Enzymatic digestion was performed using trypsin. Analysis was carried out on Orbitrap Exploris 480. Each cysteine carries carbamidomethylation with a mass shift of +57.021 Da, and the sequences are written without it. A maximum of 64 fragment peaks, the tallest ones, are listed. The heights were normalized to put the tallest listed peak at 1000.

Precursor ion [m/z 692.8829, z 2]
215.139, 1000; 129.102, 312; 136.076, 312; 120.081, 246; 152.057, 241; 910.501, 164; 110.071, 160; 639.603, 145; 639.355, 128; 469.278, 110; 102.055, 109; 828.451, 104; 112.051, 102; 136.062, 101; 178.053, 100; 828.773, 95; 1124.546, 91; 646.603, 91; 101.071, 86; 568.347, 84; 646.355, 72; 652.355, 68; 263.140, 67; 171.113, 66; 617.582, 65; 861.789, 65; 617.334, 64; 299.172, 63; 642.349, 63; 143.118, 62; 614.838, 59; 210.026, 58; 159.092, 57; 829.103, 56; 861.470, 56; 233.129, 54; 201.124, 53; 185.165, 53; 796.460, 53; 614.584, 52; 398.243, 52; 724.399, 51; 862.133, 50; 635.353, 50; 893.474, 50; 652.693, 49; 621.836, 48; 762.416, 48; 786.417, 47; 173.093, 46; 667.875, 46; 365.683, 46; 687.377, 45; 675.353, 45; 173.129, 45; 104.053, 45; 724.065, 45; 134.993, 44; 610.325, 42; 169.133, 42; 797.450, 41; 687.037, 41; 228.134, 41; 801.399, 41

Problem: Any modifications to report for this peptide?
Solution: None.

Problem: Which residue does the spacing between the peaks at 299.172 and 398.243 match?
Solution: A residue mass of 99.068, that of valine (V), matches the observed gap of 99.071.

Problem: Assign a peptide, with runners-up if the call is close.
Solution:
1. VAAGVAVLDNPYPV (99%)

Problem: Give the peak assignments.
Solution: Imm-Y at 136.076 | a2 at 143.118 | b2 at 171.113 | y2 at 215.139 | internal-AGV at 228.134 | b4 at 299.172 | b5 at 398.243 | b6 at 469.278 | b7 at 568.347 | b9 at 796.460 | b10-NH3 at 893.474 | b10 at 910.501

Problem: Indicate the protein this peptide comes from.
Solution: Glutathione synthetase (GSS, P48637), residues 461 to 474.

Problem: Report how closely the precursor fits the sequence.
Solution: From the calculated m/z, 692.8772, an error of +8.2 ppm follows.

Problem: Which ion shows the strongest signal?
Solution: For m/z 215.139, the assignment is y2: the last 2 residues (PV), charge 1+.